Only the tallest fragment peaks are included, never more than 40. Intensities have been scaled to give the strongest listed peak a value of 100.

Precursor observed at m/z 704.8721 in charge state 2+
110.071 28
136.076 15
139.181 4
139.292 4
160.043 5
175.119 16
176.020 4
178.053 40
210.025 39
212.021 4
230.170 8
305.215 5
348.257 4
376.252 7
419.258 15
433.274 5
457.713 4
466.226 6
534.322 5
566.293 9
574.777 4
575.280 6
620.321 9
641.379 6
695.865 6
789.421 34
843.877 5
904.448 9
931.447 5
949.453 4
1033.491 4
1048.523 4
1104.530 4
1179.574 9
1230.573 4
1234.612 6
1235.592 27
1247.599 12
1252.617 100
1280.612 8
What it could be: {"[+304.2071]-AEDNQSVVSR": "99%"}
Molecular formula: C51[13C]7H98N16[15N]2O22 | Mass error: +1.3 ppm | Share of listed intensity explained: 23% | Bond coverage: 6 of 9 | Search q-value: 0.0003 | Source protein: Islet cell autoantigen 1-like protein (Ica1l, Q3TY65) | Location: 9-18 | Protein's organism: Mus musculus | Residues the ladder does not order: N4-S6, V8-S9
Fragment ions: {"y1+": 175.12, "tag ion": 305.22, "a1+": 348.26, "b1+": 376.25, "b3+": 620.32, "p-H2O++": 695.87, "y7+": 789.42, "y8+": 904.45, "b6-H2O+": 931.45, "b6+": 949.45, "y9+": 1033.49, "b7+": 1048.52, "b9+": 1234.61}

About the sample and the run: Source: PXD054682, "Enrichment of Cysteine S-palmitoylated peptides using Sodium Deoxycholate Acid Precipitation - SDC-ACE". Species listed for the study: Acyrthosiphon pisum and Mus musculus. Cleaved with trypsin. Fragmentation = HCD.